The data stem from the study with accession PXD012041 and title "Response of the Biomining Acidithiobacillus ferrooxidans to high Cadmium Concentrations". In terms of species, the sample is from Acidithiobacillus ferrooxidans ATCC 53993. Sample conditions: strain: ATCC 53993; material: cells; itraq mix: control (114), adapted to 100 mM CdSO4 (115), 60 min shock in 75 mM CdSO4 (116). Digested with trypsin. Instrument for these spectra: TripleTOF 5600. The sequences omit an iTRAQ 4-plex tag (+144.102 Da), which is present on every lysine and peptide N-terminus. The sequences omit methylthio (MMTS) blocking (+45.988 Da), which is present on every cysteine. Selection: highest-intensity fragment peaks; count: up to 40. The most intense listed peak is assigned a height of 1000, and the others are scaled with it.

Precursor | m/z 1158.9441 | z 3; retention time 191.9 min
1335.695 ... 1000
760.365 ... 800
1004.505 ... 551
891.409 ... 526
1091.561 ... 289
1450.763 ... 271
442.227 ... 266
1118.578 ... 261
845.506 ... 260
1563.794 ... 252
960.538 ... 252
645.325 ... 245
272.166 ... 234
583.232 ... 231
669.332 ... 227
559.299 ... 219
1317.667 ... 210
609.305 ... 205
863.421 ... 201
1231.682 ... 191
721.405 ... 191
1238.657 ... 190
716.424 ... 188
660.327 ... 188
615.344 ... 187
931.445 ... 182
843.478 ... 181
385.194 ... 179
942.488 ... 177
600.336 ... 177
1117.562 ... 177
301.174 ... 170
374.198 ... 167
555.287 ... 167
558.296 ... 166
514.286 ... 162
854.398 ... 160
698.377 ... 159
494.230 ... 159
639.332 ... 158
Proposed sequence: GINESDMILLPDPDSAVLDPFMDETTLLLR (probable, 90%)
Modified residues: only the fixed ones
Elemental formula: C150[13C]3H248N35[15N]O51S2
Calculated mass: 3473.7432 Da
Cleavages seen: 11 of 29
Source protein: Glutamine synthetase (glnA, P07804)
Position in protein: 62-91
Organism: Acidithiobacillus ferrooxidans
Neutral mass: 3473.810 Da
What each peak is:
  558.296 b4
  583.232 internal-PDPDSA
  645.325 b5
  760.365 b6
  845.506 y7
  891.409 b7
  960.538 y8
  1091.561 y9
  1117.562 b9
  1238.657 y10
  1317.667 y11-H2O
  1335.695 y11
  1563.794 y13